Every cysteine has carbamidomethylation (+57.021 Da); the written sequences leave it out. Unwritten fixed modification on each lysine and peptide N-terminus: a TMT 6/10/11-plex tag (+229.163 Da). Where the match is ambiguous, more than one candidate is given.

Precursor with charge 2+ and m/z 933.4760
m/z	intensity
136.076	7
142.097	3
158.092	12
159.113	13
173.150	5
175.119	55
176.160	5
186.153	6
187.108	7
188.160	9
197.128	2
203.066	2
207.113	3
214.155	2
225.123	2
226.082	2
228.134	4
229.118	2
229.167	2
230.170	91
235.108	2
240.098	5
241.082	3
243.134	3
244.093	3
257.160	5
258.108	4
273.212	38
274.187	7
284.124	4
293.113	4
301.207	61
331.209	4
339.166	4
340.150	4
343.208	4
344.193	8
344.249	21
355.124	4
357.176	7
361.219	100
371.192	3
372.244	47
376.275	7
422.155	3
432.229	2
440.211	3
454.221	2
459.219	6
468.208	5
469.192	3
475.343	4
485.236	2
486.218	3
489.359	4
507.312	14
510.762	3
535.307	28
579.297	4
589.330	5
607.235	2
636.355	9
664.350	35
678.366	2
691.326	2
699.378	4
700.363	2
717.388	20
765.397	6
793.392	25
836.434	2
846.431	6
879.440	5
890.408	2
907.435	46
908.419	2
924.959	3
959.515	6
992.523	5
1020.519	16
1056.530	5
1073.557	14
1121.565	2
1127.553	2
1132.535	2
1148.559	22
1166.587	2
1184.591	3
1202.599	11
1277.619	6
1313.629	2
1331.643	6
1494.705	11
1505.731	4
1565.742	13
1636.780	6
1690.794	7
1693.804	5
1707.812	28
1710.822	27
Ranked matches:
#1 AAYEENLEQLDSVR (99%)
Molecular formula: C77[13C]4H129N20[15N]O29
Theoretical neutral mass: 1864.9370 Da
Explained intensity: 81%
Backbone bonds with an ion: 12 of 13
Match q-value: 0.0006
Residues the ladder does not order: L10-D11
Fragment ions: 136.076 is imm Y; 158.092 is y1-NH3; 159.113 is internal-SV-CO; 175.119 is y1; 187.108 is internal-SV; 203.066 is internal-DS; 207.113 is internal-AY-CO; 225.123 is internal-LE-H2O; 226.082 is internal-EN-H2O; 228.134 is internal-NL; 229.118 is internal-LD; 230.170 is cleaved tag; 235.108 is internal-AY; 240.098 is internal-EQ-H2O; 243.134 is internal-LE; 244.093 is internal-EN; 257.160 is y2-NH3; 258.108 is internal-EQ; 273.212 is a1; 274.187 is y2; 293.113 is internal-YE; 301.207 is b1; 339.166 is internal-ENL-H2O; 343.208 is y3-H2O; 344.193 is y3-NH3; 344.249 is a2; 357.176 is internal-ENL; 361.219 is y3; 371.192 is internal-LEQ; 372.244 is b2; 422.155 is internal-YEE; 459.219 is y4-NH3; 485.236 is internal-NLEQ; 486.218 is internal-EENL; 507.312 is a3; 535.307 is b3; 589.330 is y5; 636.355 is a4; 664.350 is b4; 699.378 is y6-H2O; 700.363 is y6-NH3; 717.388 is y6; 765.397 is a5; 793.392 is b5; 846.431 is y7; 879.440 is a6; 890.408 is b6-NH3; 907.435 is b6; 924.959 is p-NH3^2; 959.515 is y8; 992.523 is a7; 1020.519 is b7; 1056.530 is y9-NH3; 1073.557 is y9; 1132.535 is b8-NH3; 1184.591 is y10-H2O; 1202.599 is y10; 1277.619 is b9; 1313.629 is y11-H2O; 1331.643 is y11; 1494.705 is y12; 1505.731 is b11; 1565.742 is y13

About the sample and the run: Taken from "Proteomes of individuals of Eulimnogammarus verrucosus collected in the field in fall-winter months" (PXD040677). Sample conditions: organism: Eulimnogammarus verrucosus; material: whole body; setting: lake littoral, field collected. Proteins were cut into peptides with trypsin. Acquisition instrument: Q Exactive HF. Fragments with a clear isotope pattern were recalculated as singly charged ions.